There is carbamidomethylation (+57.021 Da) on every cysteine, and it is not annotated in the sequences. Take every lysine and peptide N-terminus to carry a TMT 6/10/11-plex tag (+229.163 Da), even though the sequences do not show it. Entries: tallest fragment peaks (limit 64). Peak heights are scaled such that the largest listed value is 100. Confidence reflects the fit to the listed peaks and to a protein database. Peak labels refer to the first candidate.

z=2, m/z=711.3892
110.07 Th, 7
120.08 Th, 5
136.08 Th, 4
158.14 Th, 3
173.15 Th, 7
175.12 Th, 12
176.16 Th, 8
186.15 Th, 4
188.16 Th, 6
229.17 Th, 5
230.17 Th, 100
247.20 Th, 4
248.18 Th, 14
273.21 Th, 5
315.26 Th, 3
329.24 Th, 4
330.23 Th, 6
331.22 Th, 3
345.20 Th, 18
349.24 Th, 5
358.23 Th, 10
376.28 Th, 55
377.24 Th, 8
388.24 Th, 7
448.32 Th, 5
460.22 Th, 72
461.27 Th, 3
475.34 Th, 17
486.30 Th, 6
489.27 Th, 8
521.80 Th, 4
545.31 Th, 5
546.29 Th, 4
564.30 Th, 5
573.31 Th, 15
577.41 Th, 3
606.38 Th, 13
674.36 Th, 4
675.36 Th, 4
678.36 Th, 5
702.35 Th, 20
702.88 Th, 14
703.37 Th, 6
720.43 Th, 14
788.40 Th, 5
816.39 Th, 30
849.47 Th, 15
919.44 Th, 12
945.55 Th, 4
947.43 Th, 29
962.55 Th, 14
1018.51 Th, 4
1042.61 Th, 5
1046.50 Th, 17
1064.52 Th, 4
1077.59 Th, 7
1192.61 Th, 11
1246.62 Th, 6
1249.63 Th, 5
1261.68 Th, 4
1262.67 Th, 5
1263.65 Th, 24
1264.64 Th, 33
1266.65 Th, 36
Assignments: 376.28 y1 | 475.34 y2 | 606.38 y3 | 720.43 y4 | 849.47 y5 | 962.55 y6 | 1077.59 y7 | 345.20 b1 | 460.22 b2 | 573.31 b3 | 702.35 b4 | 816.39 b5 | 947.43 b6 | 1046.50 b7 | 545.31 a3 | 674.36 a4 | 788.40 a5 | 919.44 a6 | 1018.51 a7 | 702.88 precursor-NH3++ | 230.17 whole tag
Top hit: DDIENMVK - 0.99
Modifications: only the fixed ones
Monoisotopic mass: 1420.7638 Da
Precursor mass error: +0.1 ppm
Cleavages seen: 7 of 7
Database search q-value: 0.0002
Source protein: Stress-70 protein, mitochondrial (Hspa9, P48721)
Precursor neutral mass: 1420.764 Da
Order taken from the database: none

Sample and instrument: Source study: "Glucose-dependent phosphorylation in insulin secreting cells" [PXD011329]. Material from Rattus norvegicus was analysed. Sample details: strain: INS-1E; material: cell lysate; medium: Krebs-Ringer bicarbonate HEPES buffer; multiplexed conditions: high glucose 16.7 mM and low glucose 2.5 mM at 5, 30 and 60 min. Enzymatic digestion was performed using trypsin. Instrument: LTQ Orbitrap Elite.